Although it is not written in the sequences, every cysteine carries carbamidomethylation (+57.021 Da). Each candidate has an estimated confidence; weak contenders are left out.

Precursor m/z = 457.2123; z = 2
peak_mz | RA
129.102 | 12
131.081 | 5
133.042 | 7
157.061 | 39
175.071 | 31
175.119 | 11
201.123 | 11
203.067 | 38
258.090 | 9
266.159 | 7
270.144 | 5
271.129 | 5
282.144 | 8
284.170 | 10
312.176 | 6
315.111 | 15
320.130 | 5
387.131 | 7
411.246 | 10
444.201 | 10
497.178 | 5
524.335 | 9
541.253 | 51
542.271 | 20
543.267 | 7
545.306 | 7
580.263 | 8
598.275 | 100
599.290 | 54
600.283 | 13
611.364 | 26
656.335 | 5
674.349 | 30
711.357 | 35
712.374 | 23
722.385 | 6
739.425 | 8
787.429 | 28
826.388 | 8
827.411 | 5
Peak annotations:
284.170 y2
444.201 y3
541.253 y4
271.129 y4++
598.275 y5
711.357 y6
826.388 y7
203.067 b2
266.159 y2-H2O
580.263 y5-H2O
175.071 a2
258.090 PC internal
315.111 GPC internal
387.131 PCE internal
133.042 immonium C(cam)
Leading candidate: SDLGPCEK(+8.01) [confident, 99%]
Calculated monoisotopic mass: 912.4102 Da
Error: -0.2 ppm
Explained intensity: 49%
Cleavages seen: 6 of 7
Organism: Homo sapiens
Residues the ladder does not order: E7-K8

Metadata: Species sampled: Homo sapiens. Experimental condition: strain: HEK293T; material: cells; extract: FLAG pull-down of PP7-tagged RNA. Proteolytic enzyme: trypsin. Mass spectrometer: Orbitrap Fusion. Fragmentation method: HCD.